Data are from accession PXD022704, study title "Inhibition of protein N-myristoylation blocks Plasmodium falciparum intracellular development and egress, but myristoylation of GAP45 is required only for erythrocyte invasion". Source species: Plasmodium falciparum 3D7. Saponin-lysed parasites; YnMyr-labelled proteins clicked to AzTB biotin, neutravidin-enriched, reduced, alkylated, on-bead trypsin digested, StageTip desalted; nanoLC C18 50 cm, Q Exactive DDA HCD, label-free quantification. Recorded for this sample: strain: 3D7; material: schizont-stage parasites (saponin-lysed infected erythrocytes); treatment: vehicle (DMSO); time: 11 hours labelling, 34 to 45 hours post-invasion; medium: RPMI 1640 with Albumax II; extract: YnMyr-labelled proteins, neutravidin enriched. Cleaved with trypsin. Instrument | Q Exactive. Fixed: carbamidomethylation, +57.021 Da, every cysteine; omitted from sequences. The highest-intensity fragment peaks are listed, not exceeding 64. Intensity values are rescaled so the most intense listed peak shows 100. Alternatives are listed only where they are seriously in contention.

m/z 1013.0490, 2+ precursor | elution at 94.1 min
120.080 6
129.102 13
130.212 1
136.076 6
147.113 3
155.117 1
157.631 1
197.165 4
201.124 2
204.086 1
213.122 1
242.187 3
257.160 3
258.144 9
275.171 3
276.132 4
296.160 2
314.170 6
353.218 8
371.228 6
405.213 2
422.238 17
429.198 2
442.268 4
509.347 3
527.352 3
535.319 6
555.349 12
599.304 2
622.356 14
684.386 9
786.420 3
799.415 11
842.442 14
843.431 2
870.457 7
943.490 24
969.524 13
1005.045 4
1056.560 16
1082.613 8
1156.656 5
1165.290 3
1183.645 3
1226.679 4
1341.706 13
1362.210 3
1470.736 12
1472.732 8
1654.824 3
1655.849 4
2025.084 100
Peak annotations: [(120.080, "immonium F"), (129.102, "y1-18"), (136.076, "immonium Y"), (147.113, "y1"), (201.124, "int SL"), (242.187, "b2"), (257.160, "y2-18"), (258.144, "y2-17"), (275.171, "y2"), (276.132, "int FQ"), (296.160, "int LEA-18"), (314.170, "int LEA"), (353.218, "b3-18"), (371.228, "b3"), (405.213, "y3-17"), (422.238, "y3"), (429.198, "int ALED"), (442.268, "b4"), (527.352, "a5"), (535.319, "y4"), (555.349, "b5"), (622.356, "y5"), (684.386, "b6"), (799.415, "b7"), (842.442, "y7"), (870.457, "b8"), (943.490, "y8"), (969.524, "b9"), (1056.560, "y9"), (1082.613, "b10"), (1183.645, "b11"), (1226.679, "y11"), (1341.706, "y12"), (1470.736, "y13"), (2025.084, "precursor")]
Peptide call: KLEALEDAVLTGYSLFQK
Confidence in the match: confident
Alternatives: none
Chemical formula: C93H149N21O29
Mass error: +0.2 ppm
Share of listed intensity explained: 88%
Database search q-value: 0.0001
Source protein: Merozoite surface protein 1 (MSP1, Q8I0U8)
Taxon: Plasmodium falciparum